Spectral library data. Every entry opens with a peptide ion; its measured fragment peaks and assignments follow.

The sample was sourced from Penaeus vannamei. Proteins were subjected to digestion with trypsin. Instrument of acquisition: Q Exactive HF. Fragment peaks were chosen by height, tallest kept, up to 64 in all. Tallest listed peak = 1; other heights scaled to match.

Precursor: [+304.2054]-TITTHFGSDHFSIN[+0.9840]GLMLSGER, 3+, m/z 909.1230
mz[110.07]=0.63 <imm(H)>
mz[136.08]=0.12
mz[139.09]=0.08
mz[141.09]=0.14
mz[143.10]=0.14
mz[145.10]=0.16
mz[147.11]=0.11
mz[149.12]=0.08
mz[156.08]=0.10
mz[157.10]=0.07
mz[159.09]=0.12
mz[163.11]=0.07
mz[175.12]=0.33 <y1>
mz[201.18]=0.31
mz[203.18]=0.15
mz[205.19]=0.12
mz[219.19]=0.21
mz[221.19]=0.11
mz[223.20]=0.14
mz[253.08]=1.00
mz[285.13]=0.09
mz[305.21]=0.16
mz[323.22]=0.12
mz[324.12]=0.23
mz[362.23]=0.07
mz[388.24]=0.11
mz[406.26]=0.18 <b1>
mz[418.29]=0.18
mz[429.75]=0.10 <b5^2+>
mz[448.21]=0.08 <y4>
mz[451.31]=0.21
mz[519.34]=0.12 <b2>
mz[561.30]=0.06 <y5>
mz[565.36]=0.09
mz[632.83]=0.34 <b9^2+>
mz[666.40]=0.09
mz[687.36]=0.27
mz[690.35]=0.08
mz[692.35]=0.11 <y6>
mz[701.36]=0.24 <b10^2+>
mz[703.43]=0.10 <b4-18>
mz[721.44]=0.11 <b4>
mz[760.89]=0.11
mz[774.89]=0.09 <b11^2+>
mz[777.39]=0.18
mz[781.42]=0.08
mz[809.40]=0.18 <b12-18^2+>
mz[818.41]=0.07 <b12^2+>
mz[830.50]=0.07 <a5>
mz[858.50]=0.10 <b5>
mz[862.45]=0.82 <y8>
mz[890.48]=0.11
mz[903.45]=0.11 <parent-17^3+>
mz[932.47]=0.10 <b14^2+>
mz[932.96]=0.08
mz[944.49]=0.07
mz[960.44]=0.08 <y9-17>
mz[977.47]=0.48 <y9>
mz[1090.55]=0.12 <y10>
mz[1130.56]=0.06 <b18-18^2+>
mz[1177.59]=0.32 <y11>
mz[1264.64]=0.11 <b9>
mz[1324.66]=0.17 <y12>
mz[1461.71]=0.07 <y13>
Estimated confidence: near certain